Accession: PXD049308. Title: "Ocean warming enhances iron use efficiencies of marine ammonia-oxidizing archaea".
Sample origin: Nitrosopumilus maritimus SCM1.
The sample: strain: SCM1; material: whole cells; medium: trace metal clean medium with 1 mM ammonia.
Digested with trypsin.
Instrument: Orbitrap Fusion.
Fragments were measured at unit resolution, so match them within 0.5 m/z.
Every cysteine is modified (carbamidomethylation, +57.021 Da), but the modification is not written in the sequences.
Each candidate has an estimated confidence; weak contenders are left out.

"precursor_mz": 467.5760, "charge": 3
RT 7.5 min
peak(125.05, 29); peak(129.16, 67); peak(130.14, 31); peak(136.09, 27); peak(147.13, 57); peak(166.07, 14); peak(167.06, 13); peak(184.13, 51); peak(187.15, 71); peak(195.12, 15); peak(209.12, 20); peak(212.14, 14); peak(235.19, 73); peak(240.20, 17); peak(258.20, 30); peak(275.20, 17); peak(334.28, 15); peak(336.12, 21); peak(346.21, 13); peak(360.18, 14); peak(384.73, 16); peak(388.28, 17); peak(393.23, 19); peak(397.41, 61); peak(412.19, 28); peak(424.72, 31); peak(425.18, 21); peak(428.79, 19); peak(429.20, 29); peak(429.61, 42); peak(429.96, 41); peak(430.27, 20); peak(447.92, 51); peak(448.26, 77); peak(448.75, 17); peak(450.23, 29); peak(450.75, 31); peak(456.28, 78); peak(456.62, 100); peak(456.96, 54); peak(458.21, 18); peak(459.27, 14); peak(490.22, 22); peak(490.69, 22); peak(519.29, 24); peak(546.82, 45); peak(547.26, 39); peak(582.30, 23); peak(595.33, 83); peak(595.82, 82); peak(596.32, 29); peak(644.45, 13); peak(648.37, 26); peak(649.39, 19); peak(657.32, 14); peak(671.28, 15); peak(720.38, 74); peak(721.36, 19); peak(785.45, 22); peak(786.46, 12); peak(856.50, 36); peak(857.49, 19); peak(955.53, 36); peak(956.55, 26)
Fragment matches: y1-H2O (129.16); y1 (147.13); a2 (184.13); b2-NH3 or y3++ (195.12); b2 (212.14); y2-NH3 (258.20); y2 (275.20); y3 (388.28); y6++ (393.23); y10+++ (397.41); y7++ (428.79); y11+++ (429.61); y4 (519.29); y9++ (546.82); y10++ (595.33); y5 (648.37); y6 (785.45); y6 13C (786.46); y7 (856.50); y7 13C (857.49); y8 (955.53); y8 13C (956.55)
Matches:
1. NPPHVAHEMLQK | confident
Elemental formula: C61H97N19O17S; Theoretical neutral mass: 1399.7031 Da; Mass error: +2.2 ppm; Intensity explained: 35%; Bond coverage: 11 of 11; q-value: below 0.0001